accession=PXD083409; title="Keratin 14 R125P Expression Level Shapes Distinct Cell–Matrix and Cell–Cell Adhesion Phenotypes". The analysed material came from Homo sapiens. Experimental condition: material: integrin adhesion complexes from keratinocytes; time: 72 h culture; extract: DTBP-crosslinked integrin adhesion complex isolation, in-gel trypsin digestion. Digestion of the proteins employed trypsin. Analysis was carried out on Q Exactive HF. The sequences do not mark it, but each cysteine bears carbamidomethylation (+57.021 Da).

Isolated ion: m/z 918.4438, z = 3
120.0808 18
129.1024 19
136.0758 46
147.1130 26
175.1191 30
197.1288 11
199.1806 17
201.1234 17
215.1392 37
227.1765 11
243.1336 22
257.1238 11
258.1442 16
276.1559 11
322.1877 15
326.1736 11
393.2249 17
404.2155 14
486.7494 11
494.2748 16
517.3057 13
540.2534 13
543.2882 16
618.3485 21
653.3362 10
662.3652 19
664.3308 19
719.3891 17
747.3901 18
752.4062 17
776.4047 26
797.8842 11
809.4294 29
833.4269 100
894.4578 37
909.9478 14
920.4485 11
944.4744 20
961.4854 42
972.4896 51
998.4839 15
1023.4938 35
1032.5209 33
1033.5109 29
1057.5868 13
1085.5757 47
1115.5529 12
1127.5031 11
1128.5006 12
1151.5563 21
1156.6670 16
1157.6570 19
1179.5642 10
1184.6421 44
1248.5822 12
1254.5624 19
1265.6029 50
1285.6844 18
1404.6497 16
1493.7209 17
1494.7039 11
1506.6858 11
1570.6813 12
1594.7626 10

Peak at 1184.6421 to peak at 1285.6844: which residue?
It works out to 101.0423, which fits threonine (T) (residue mass 101.0477).

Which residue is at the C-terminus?
That is arginine (R).

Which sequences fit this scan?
{"RPNGDIVGYLVTCEM[Oxidation]AQGGGPATAFR": "near certain"}

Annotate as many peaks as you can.
833.4269: y9
972.4896: b9
1085.5757: b10
136.0758: Y immonium
1184.6421: b11
961.4854: y10
1032.5209: y11
175.1191: y1
809.4294: b8
776.4047: y8
662.3652: y6
120.0808: F immonium
1285.6844: b12
201.1234: internal VT
393.2249: y3
752.4062: b7
719.3891: y7
494.2748: y4
543.2882: b10^2
322.1877: y2
1057.5868: a10
540.2534: b5
1115.5529: y12-CH4SO
257.1238: internal AQG
486.7494: b9^2
1179.5642: y12
653.3362: b6

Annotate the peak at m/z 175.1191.
That peak, m/z 175.1191, is y1: the last residue (R), charge 1+.